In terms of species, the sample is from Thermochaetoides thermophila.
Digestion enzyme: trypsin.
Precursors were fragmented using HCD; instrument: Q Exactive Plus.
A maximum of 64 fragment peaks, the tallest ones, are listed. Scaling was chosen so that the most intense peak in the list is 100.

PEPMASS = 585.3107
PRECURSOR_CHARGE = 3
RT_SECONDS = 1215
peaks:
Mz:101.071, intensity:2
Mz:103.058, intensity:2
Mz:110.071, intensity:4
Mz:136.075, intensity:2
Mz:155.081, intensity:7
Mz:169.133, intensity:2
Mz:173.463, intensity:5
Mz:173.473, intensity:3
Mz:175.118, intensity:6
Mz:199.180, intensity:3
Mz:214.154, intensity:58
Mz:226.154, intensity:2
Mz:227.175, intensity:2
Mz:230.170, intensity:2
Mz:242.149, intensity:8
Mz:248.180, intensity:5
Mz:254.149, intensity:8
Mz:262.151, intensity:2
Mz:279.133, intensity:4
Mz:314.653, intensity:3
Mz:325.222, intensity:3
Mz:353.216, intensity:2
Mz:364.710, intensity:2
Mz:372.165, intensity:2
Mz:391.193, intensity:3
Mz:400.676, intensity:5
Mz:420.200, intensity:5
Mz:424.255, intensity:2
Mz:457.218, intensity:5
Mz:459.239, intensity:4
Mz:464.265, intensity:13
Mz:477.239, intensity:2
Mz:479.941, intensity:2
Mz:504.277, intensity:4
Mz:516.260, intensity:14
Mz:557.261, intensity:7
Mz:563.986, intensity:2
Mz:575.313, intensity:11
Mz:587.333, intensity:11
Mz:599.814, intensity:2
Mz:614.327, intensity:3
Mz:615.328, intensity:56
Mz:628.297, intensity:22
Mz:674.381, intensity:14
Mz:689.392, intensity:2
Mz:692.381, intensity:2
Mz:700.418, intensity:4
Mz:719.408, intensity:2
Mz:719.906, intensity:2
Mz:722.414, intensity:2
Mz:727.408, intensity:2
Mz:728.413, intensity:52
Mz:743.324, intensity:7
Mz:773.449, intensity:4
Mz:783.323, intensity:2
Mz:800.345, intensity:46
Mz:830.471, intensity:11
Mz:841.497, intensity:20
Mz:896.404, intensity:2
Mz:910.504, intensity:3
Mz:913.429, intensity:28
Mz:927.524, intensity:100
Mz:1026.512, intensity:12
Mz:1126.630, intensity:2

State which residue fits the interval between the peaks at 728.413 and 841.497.
Observed 113.084, residue mass 113.084, matched to leucine or isoleucine (L/I).

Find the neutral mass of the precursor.
It is 1752.910 Da, since (m/z − 1.00728) × 3 gives that value.

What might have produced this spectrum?
[TMT6plex]-NDGVILLGDAHNMR (very strong)

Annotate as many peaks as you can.
110.071 immonium H, 175.118 y1+, 199.180 internal-IL-CO, 227.175 internal-IL, 230.170 intact tag, 279.133 y4++, 314.653 y5++, 372.165 y6++, 400.676 y7++, 420.200 y3+, 457.218 y8++, 459.239 b2+, 516.260 b3+, 557.261 y4+, 587.333 a4+, 615.328 b4+, 628.297 y5+, 700.418 a5+, 728.413 b5+, 743.324 y6+, 783.323 y7-NH3+, 800.345 y7+, 841.497 b6+, 896.404 y8-NH3+, 913.429 y8+, 1026.512 y9+, 1126.630 b9+

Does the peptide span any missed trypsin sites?
None.

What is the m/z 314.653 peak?
The ion at m/z 314.653 is y5++, corresponding to the last 5 residues (AHNMR), charge 2+.

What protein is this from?
Squalene monooxygenase (CTHT_0032780, G0S5A1, Chaetomium thermophilum), residues 323 to 336.

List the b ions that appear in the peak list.
b2, b3, b4, b5, b6 and b9.